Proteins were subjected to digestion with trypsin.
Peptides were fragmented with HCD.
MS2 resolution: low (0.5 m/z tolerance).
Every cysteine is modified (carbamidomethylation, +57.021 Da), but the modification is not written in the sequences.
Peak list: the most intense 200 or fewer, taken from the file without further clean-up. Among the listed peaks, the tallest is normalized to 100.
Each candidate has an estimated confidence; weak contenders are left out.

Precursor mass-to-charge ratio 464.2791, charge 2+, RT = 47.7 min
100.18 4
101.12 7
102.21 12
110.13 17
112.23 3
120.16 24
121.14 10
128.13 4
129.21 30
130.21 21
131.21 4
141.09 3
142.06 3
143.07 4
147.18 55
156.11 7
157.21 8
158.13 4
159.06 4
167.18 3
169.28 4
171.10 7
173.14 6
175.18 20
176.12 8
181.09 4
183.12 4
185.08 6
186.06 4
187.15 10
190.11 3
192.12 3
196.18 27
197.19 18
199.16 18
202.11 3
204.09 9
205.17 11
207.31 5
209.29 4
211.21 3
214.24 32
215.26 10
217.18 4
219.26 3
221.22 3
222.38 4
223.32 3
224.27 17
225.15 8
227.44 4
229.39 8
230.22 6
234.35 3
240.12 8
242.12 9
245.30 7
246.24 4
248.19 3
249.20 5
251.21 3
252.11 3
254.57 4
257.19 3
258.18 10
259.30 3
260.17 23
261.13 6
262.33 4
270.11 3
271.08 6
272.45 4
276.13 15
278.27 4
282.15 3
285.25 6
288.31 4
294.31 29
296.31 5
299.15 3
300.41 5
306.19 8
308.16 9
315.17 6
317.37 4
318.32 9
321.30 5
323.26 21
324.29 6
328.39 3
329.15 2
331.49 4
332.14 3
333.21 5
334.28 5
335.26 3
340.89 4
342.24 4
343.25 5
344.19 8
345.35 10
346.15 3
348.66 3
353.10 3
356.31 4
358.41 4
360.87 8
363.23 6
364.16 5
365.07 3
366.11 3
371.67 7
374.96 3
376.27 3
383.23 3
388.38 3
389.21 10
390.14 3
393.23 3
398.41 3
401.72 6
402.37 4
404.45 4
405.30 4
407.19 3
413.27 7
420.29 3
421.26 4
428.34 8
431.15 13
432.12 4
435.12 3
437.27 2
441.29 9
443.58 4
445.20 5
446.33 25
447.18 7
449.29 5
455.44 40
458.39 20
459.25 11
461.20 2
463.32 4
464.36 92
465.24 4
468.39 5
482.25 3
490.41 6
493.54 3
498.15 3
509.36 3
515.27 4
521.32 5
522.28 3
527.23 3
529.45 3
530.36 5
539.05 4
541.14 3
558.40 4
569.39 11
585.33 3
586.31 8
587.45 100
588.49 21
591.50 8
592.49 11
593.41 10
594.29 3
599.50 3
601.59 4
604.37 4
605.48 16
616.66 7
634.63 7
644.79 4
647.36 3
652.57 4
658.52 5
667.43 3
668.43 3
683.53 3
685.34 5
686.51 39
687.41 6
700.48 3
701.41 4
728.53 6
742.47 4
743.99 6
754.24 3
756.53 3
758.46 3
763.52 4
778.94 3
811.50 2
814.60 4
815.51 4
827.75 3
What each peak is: y(1) +K 147.18 | y(2) +E 276.13 | y(3) +L 389.21 | y(5) +PT 587.45 | y(5)²⁺ 294.31 | y(6) +V 686.51 | b(2) +QI 242.12 | y(1)-H2O 129.21 | y(2)-H2O 258.18 | y(5)-H2O 569.39 | b(2)-H2O 224.27 | b(3)-H2O 323.26 | a(2) 214.24 | precursor-H2O²⁺ 455.44 | y(3) M+1 390.14 | y(5) M+1 588.49 | y(6) M+1 687.41
Candidate peptides:
  QIVPTLEK, very strong
Modified residues: none | Molecular formula: C42H74N10O13 | Bonds covered: 5 of 7 | Protein's organism: Deinococcus radiodurans | Residues whose order the peaks leave open: Q1-I2, P4-T5